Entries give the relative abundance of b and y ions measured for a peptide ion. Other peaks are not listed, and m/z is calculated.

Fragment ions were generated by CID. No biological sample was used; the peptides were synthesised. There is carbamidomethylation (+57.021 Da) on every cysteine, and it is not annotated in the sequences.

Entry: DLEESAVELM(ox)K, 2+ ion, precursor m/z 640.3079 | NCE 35
229.12 14 b2
294.15 9 y2
318.18 1 y5^2
358.16 14 b3
397.21 2 y7^2
407.23 26 y3
461.73 1 y8^2
487.20 21 b4
526.25 24 y9^2
536.27 100 y4
574.24 15 b5
582.79 7 y10^2
635.34 2 y5
645.27 4 b6
706.38 35 y6
744.34 52 b7
793.41 58 y7
873.38 16 b8
922.46 48 y8
986.47 9 b9
1051.50 25 y9
1133.50 14 b10
1164.58 1 y10

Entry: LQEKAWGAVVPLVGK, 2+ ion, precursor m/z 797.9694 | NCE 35
242.15 5 b2
303.20 11 y3
356.24 1 y7^2
371.19 11 b3
407.22 1 b7^2
416.29 3 y4
420.27 1 y9^2
442.73 1 b8^2
492.27 2 b9^2
499.29 10 b4
513.31 100 y10^2
513.34 100 y5
541.80 3 b10^2
570.32 25 b5
590.33 3 b11^2
612.41 42 y6
612.88 42 y12^2
646.87 7 b12^2
677.40 37 y13^2
696.41 8 b13^2
711.48 20 y7
724.92 7 b14^2
741.43 10 y14^2
756.40 37 b6
782.51 17 y8
813.43 6 b7
839.53 65 y9
884.46 12 b8
983.53 27 b9
1025.61 71 y10
1082.60 91 b10
1096.65 52 y11
1179.65 6 b11
1224.75 8 y12
1292.74 10 b12
1353.79 10 y13
1391.80 13 b13
1448.83 3 b14
1481.85 1 y14

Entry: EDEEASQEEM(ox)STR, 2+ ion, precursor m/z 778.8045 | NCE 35
245.08 3 b2
276.17 5 y2
363.20 20 y3
374.12 2 b3
448.69 1 y7^2
492.21 2 y8^2
503.16 4 b4
510.23 21 y4
527.73 3 y9^2
574.20 13 b5
592.25 1 y10^2
639.28 38 y5
656.77 6 y11^2
661.23 10 b6
714.28 15 y12^2
768.32 49 y6
789.29 5 b7
896.38 27 y7
918.33 8 b8
983.41 100 y8
1047.37 8 b9
1054.45 31 y9
1183.49 6 y10
1194.41 5 b10
1281.44 2 b11
1382.49 6 b12
1427.56 2 y12

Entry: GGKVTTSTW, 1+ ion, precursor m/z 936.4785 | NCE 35
306.14 3 y2
342.21 15 b4
393.18 4 y3
443.26 24 b5
494.22 2 y4
544.31 50 b6
595.27 39 y5
631.34 54 b7
694.34 8 y6
732.39 100 b8
822.44 15 y7
879.46 2 y8

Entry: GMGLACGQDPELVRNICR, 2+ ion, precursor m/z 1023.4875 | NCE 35
335.15 1 y2
359.17 1 b4
430.21 1 b5
448.23 1 y3
562.28 3 y4
578.82 22 y9^2
590.24 3 b6
636.33 1 y10^2
647.26 1 b7
700.36 1 y11^2
718.38 1 y5
775.32 2 b8
799.87 1 b15^2
817.45 2 y6
844.40 2 y14^2
856.42 1 b16^2
890.35 39 b9
900.95 1 y15^2
929.46 2 y16^2
930.53 5 y7
987.40 2 b10
994.98 1 y17^2
1116.44 3 b11
1156.63 100 y9
1229.53 1 b12
1271.65 1 y10
1328.60 1 b13
1399.71 1 y11
1456.73 1 y12
1484.70 1 b14
1598.74 1 b15
1871.86 1 b17